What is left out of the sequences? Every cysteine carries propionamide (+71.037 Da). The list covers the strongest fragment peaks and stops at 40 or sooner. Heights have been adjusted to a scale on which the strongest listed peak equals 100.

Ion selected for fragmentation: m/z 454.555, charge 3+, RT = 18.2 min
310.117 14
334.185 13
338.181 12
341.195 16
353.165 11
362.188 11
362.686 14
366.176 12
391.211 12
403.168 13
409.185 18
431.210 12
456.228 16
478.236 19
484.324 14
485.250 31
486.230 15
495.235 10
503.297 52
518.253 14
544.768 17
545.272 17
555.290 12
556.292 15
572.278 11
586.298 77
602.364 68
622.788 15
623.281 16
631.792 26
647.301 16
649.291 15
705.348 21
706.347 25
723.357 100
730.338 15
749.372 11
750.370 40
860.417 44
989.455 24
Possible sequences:
- VCVEHHTFYR, 99%
Modifications: only the fixed ones; Molecular formula: C61H88N18O16S; Share of listed intensity explained: 49%; Cleavages seen: 8 of 9; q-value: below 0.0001
Peaks accounted for: y2 at 338.181, y5++ at 362.188, int(VEH) at 366.176, y3 at 485.250, y7-H2O++ at 486.230, y7++ at 495.235, y8++ at 544.768, y8++ isotope at 545.272, y4 at 586.298, y9-H2O++ at 622.788, y9-NH3++ at 623.281, y9++ at 631.792, y5-H2O at 705.348, y5 at 723.357, y6 at 860.417, y7 at 989.455

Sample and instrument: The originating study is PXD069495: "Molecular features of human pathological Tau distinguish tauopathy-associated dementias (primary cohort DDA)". The sample comes from Homo sapiens. The sample: material: cerebral cortex; clinical group: chronic traumatic encephalopathy; extract: sarkosyl-insoluble fraction. Peptides were produced with trypsin as the protease. Spectra from timsTOF Pro.